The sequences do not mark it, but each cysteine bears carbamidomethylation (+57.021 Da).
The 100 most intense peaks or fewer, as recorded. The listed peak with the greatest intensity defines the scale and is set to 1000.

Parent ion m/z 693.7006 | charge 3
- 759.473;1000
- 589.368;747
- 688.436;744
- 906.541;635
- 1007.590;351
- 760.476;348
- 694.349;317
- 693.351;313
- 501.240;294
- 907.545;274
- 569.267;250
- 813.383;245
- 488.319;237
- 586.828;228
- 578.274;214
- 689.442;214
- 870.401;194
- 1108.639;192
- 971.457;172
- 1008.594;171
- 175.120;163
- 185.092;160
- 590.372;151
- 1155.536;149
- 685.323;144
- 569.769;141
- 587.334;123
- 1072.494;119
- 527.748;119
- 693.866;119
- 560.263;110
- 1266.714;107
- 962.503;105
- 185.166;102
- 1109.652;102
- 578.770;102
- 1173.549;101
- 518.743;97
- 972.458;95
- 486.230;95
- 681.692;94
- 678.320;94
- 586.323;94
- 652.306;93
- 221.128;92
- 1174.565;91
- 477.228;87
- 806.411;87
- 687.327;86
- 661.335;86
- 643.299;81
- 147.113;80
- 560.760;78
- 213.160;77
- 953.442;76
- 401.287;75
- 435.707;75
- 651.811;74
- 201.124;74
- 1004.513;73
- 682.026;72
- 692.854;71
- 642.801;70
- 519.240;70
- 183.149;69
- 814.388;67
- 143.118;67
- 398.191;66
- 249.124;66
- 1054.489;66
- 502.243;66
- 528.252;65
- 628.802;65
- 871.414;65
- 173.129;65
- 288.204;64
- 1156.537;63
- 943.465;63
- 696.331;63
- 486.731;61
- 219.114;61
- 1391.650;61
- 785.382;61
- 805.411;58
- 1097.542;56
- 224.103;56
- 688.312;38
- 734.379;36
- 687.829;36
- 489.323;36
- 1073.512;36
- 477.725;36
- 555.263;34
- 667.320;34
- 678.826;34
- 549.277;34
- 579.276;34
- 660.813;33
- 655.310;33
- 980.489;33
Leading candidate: SRQEPSQGTTTFAVTSILR
Posterior probability: 0.99
PTMs: none
Chemical formula: C88H147N27O31
Calculated monoisotopic mass: 2078.0756 Da
Intensity explained: 71%
Bonds covered: 14 of 18
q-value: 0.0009
From protein: Immunoglobulin heavy constant alpha 1 (IGHA1, P01876)
Precursor neutral mass: 2078.080 Da
Cleavage: one end was not made by the enzyme
Order not shown by the fragments: S1-E4, P5-S6
Fragment ions:
759.473  y7
589.368  y5
688.436  y6
906.541  y8
1007.590  y9
760.476  y7 13C
501.240  b4
907.545  y8 13C
813.383  b7
488.319  y4
578.274  b11-H2O++
689.442  y6 13C
870.401  b8
1108.639  y10
971.457  b9
1008.594  y9 13C
175.120  y1
185.092  int PS
590.372  y5 13C
1155.536  b11-H2O
685.323  b6
1072.494  b10
527.748  b10-H2O++
1266.714  y12
1109.652  y10 13C
578.770  b11-H2O++ 13C
1173.549  b11
972.458  b9 13C
486.230  b9++
652.306  b12-NH3++
221.128  int TF-CO
477.228  b9-H2O++
687.327  b13-H2O++
953.442  b9-H2O
401.287  y3
435.707  b8++
651.811  b12-H2O++
201.124  int VT
814.388  b7 13C
398.191  b7-H2O++
249.124  int TF
1054.489  b10-H2O
502.243  b4 13C
528.252  b10-H2O++ 13C
173.129  int VT-CO
288.204  y2
1156.537  b11-H2O 13C
943.465  a9
696.331  b13++
486.731  b9++ 13C
219.114  int FA
1391.650  b13
687.829  b13-H2O++ 13C
489.323  y4 13C
667.320  b6-H2O
579.276  b11-H2O++ 13C2
660.813  b12++

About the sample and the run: The peptides come from proteins digested with trypsin.